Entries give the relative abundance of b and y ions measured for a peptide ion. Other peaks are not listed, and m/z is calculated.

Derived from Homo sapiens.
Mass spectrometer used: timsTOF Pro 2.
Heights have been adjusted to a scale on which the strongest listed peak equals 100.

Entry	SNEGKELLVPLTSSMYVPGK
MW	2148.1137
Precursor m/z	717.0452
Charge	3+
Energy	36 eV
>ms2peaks
301.187 (73.1%) <y(3)+>
485.764 (38.8%) <b(9)++>
516.241 (77.6%) <b(5)+>
563.319 (14.9%) <y(5)+>
590.308 (47.8%) <y(11)++>
696.384 (35.8%) <y(13)++>
758.368 (73.1%) <b(7)+>
781.391 (38.8%) <y(7)+>
793.908 (14.9%) <b(15)++>
868.423 (67.2%) <y(8)+>
871.452 (100.0%) <b(8)+>
969.471 (79.1%) <y(9)+>
970.520 (34.3%) <b(9)+>
1067.573 (14.9%) <b(10)+>
1179.608 (43.3%) <y(11)+>

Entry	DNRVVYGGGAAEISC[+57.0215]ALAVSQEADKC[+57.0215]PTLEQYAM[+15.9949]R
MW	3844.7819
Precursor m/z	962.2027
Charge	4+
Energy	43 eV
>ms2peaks
243.127 (8.3%) <b(4)++>
386.178 (19.0%) <b(3)+>
393.191 (18.2%) <y(3)+>
459.725 (60.4%) <b(9)++>
485.247 (8.3%) <b(4)+>
495.244 (100.0%) <b(10)++>
530.762 (33.9%) <b(11)++>
562.774 (50.4%) <y(9)++>
584.315 (43.0%) <b(5)+>
595.283 (8.3%) <b(12)++>
642.789 (9.1%) <y(10)++>
651.826 (16.5%) <b(13)++>
684.313 (19.0%) <y(5)+>
695.341 (8.3%) <b(14)++>
706.837 (14.1%) <y(11)++>
747.378 (62.0%) <b(6)+>
775.357 (9.1%) <b(15)++>
804.400 (21.5%) <b(7)+>
810.875 (18.2%) <b(16)++>
813.356 (11.6%) <y(6)+>
861.421 (25.6%) <b(8)+>
864.390 (52.9%) <y(14)++>
918.443 (9.1%) <b(9)+>
928.419 (60.4%) <y(15)++>
952.470 (43.0%) <b(19)++>
971.935 (17.4%) <y(16)++>
989.480 (9.1%) <b(10)+>
1027.488 (47.9%) <y(8)+>
1056.988 (8.3%) <y(18)++>
1060.016 (24.0%) <b(21)++>
1060.517 (8.3%) <b(11)+>
1113.530 (18.2%) <y(19)++>
1124.537 (52.1%) <b(22)++>
1124.541 (21.5%) <y(9)+>
1149.049 (20.7%) <y(20)++>
1189.560 (11.6%) <b(12)+>
1229.064 (34.7%) <y(21)++>
1272.580 (32.2%) <y(22)++>
1284.571 (8.3%) <y(10)+>
1302.644 (28.1%) <b(13)+>
1329.122 (18.2%) <y(23)++>
1361.632 (9.1%) <b(26)++>
1389.676 (9.1%) <b(14)+>
1393.643 (13.2%) <y(24)++>
1460.682 (17.4%) <b(28)++>

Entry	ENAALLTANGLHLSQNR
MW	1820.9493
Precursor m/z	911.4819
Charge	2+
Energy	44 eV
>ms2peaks
244.093 (62.7%) <b(2)+>
315.130 (43.1%) <b(3)+>
386.167 (100.0%) <b(4)+>
417.220 (70.6%) <y(3)+>
499.251 (30.1%) <b(5)+>
504.252 (52.9%) <y(4)+>
612.335 (7.8%) <b(6)+>
617.337 (28.8%) <y(5)+>
713.383 (32.7%) <b(7)+>
754.395 (39.2%) <y(6)+>
784.420 (39.9%) <b(8)+>
867.480 (6.5%) <y(7)+>
898.463 (32.7%) <b(9)+>
924.501 (20.9%) <y(8)+>
955.484 (24.8%) <b(10)+>
1038.544 (28.8%) <y(9)+>
1109.581 (6.5%) <y(10)+>
1205.627 (6.5%) <b(12)+>
1210.629 (27.4%) <y(11)+>
1318.711 (14.4%) <b(13)+>
1323.713 (35.3%) <y(12)+>
1436.797 (26.8%) <y(13)+>
1507.834 (21.6%) <y(14)+>
1578.871 (17.0%) <y(15)+>

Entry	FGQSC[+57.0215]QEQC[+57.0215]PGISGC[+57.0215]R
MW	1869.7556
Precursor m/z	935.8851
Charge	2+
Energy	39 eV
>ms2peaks
392.171 (27.2%) <y(3)+>
420.188 (35.0%) <b(4)+>
479.203 (100.0%) <y(4)+>
580.218 (43.7%) <b(5)+>
592.287 (20.4%) <y(5)+>
649.309 (31.1%) <y(6)+>
708.277 (9.7%) <b(6)+>
746.361 (69.9%) <y(7)+>
837.320 (44.7%) <b(7)+>
906.392 (33.0%) <y(8)+>
965.378 (34.0%) <b(8)+>
1034.451 (9.7%) <y(9)+>
1125.409 (10.7%) <b(9)+>
1163.493 (10.7%) <y(10)+>
1279.483 (9.7%) <b(11)+>
1291.552 (9.7%) <y(11)+>
1392.567 (20.4%) <b(12)+>
1479.599 (35.9%) <b(13)+>
1538.615 (23.3%) <y(13)+>

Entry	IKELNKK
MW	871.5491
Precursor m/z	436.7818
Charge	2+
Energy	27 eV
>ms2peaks
275.208 (100.0%) <y(2)+>
371.229 (47.9%) <b(3)+>
389.251 (81.2%) <y(3)+>
484.313 (52.1%) <b(4)+>
502.335 (95.8%) <y(4)+>
598.356 (62.5%) <b(5)+>
631.377 (81.2%) <y(5)+>
726.451 (45.8%) <b(6)+>
759.472 (97.9%) <y(6)+>

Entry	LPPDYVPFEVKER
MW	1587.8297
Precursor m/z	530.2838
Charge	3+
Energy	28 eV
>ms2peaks
304.162 (81.2%) <y(2)+>
583.814 (84.9%) <y(9)++>
643.345 (96.2%) <b(11)++>
685.356 (43.4%) <b(6)+>
689.854 (100.0%) <y(11)++>
738.380 (56.6%) <y(12)++>

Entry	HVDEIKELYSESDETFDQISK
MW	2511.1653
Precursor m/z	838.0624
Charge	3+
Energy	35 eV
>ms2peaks
234.145 (28.3%) <y(2)+>
237.135 (42.5%) <b(2)+>
347.229 (17.7%) <y(3)+>
352.162 (44.2%) <b(3)+>
426.217 (47.8%) <b(7)++>
475.287 (31.9%) <y(4)+>
481.204 (43.4%) <b(4)+>
482.759 (57.5%) <b(8)++>
564.290 (39.8%) <b(9)++>
585.270 (37.2%) <y(10)++>
590.314 (31.9%) <y(5)+>
594.288 (100.0%) <b(5)+>
607.806 (48.7%) <b(10)++>
672.328 (55.8%) <b(11)++>
715.844 (43.4%) <b(12)++>
722.383 (24.8%) <b(6)+>
737.383 (35.4%) <y(6)+>
773.357 (43.4%) <b(13)++>
774.839 (26.5%) <y(13)++>
837.878 (20.3%) <b(14)++>
838.430 (44.2%) <y(7)+>
851.426 (31.0%) <b(7)+>
888.402 (55.8%) <b(15)++>
959.949 (38.9%) <y(16)++>
961.936 (57.5%) <b(16)++>
964.510 (32.7%) <b(8)+>
967.473 (9.7%) <y(8)+>
1016.492 (28.3%) <y(17)++>
1019.450 (8.9%) <b(17)++>
1081.013 (29.2%) <y(18)++>
1082.500 (8.9%) <y(9)+>
1083.479 (38.9%) <b(18)++>
1127.573 (20.3%) <b(9)+>
1138.526 (8.9%) <y(19)++>
1140.021 (32.7%) <b(19)++>
1169.532 (9.7%) <y(10)+>
1188.060 (49.6%) <y(20)++>
1298.575 (10.6%) <y(11)+>
1343.648 (24.8%) <b(11)+>
1385.607 (66.4%) <y(12)+>
1548.670 (8.9%) <y(13)+>
1661.754 (8.9%) <y(14)+>
1674.749 (20.3%) <b(14)+>

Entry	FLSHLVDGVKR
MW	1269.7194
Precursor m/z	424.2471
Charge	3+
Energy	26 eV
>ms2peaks
230.156 (81.0%) <y(4)++>
261.160 (10.0%) <b(2)+>
303.214 (62.0%) <y(2)+>
402.282 (51.0%) <y(3)+>
459.304 (22.0%) <y(4)+>
462.275 (100.0%) <y(8)++>
485.251 (42.0%) <b(4)+>
505.791 (50.0%) <y(9)++>
562.333 (76.0%) <y(10)++>
574.331 (85.0%) <y(5)+>
598.335 (67.0%) <b(5)+>
673.399 (79.0%) <y(6)+>
697.403 (25.0%) <b(6)+>
786.483 (23.0%) <y(7)+>
812.430 (56.0%) <b(7)+>

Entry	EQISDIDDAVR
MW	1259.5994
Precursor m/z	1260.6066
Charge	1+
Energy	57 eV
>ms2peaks
345.224 (21.7%) <y(3)+>
460.251 (100.0%) <y(4)+>
575.278 (21.7%) <y(5)+>
688.362 (26.1%) <y(6)+>
1086.495 (45.7%) <b(10)+>
1131.564 (47.8%) <y(10)+>